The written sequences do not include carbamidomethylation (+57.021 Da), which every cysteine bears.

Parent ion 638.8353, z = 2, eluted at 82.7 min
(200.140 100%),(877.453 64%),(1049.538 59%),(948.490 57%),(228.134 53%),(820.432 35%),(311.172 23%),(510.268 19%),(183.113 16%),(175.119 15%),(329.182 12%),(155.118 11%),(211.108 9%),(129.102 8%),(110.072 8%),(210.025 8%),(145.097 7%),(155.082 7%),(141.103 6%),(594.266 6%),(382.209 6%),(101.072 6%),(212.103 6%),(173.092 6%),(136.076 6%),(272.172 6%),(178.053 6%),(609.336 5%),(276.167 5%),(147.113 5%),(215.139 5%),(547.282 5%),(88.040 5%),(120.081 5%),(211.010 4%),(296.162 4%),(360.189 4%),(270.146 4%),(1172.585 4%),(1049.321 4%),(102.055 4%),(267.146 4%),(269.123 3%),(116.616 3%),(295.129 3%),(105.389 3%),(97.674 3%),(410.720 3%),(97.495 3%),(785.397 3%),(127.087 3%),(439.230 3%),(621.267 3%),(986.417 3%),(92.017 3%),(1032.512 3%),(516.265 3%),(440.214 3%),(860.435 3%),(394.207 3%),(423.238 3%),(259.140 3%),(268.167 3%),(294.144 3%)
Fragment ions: 175.119 y1+ +R, 276.167 y2+ +T, 423.238 y3+ +F, 510.268 y4+ +S, 609.336 y5+ +V, 820.432 y7+ +PN, 410.720 y7++, 877.453 y8+ +G, 439.230 y8++, 948.490 y9+ +A, 1049.538 y10+ +T, 228.134 b2+ +NL, 329.182 b3+ +T, 259.140 y2-NH3+, 1032.512 y10-NH3+, 516.265 y10-H2O++, 211.108 b2-NH3+, 311.172 b3-H2O+, 382.209 b4-H2O+, 440.214 b5-NH3+, 200.140 a2+, 127.087 int. GP-CO, 145.097 int. TA-CO, 155.082 int. GP, 173.092 int. TA, 212.103 int. PN, 215.139 int. LT, 269.123 int. GPN, 120.081 F immonium
Best candidate: NLTAGPNVSFTR
Assignment confidence: confident
Not ruled out: n/a
Intensity explained: 75%
Source protein: SAM-dependent MTase RsmB/NOP-type domain-containing protein (LtaPh_1712800, A0A640KE08)
Organism: Leishmania tarentolae

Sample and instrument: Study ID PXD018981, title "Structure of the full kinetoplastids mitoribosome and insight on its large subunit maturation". The study's record names Leishmania tarentolae and Trypanosoma cruzi cruzi. Proteolytic enzyme: trypsin. Precursors were fragmented using HCD; instrument: Q Exactive.